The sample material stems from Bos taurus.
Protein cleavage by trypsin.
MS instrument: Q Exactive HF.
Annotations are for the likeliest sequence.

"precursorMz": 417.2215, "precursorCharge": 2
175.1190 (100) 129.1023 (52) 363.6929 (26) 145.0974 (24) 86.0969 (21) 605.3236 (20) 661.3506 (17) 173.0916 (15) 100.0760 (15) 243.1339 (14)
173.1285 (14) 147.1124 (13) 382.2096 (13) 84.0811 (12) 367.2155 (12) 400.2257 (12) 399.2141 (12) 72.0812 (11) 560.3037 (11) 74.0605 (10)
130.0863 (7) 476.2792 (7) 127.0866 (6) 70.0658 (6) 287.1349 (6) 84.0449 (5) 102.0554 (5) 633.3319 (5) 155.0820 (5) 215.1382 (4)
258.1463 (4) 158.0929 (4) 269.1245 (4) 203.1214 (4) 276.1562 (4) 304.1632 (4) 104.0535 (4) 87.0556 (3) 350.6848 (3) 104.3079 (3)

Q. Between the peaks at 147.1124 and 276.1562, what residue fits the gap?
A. A difference of 129.0438 is observed; it matches glutamate (E), residue mass 129.0426.

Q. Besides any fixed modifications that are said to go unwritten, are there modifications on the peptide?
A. None.

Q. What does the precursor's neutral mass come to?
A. 832.428 Da. Working: subtract the proton mass 1.00728 from the m/z, then multiply by 2.

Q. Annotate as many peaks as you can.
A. 129.1023 (y1-18) | 145.0974 (a2) | 86.0969 (imm L/I) | 661.3506 (y6) | 173.0916 (b2) | 147.1124 (y1) | 84.0811 (imm K-17) | 560.3037 (y5) | 74.0605 (imm T) | 130.0863 (y1-17) | 84.0449 (imm E-18) | 102.0554 (imm E) | 155.0820 (b2-18) | 258.1463 (y2-18) | 276.1562 (y2) | 87.0556 (imm N)

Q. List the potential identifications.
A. ATTGNLEK (0.99)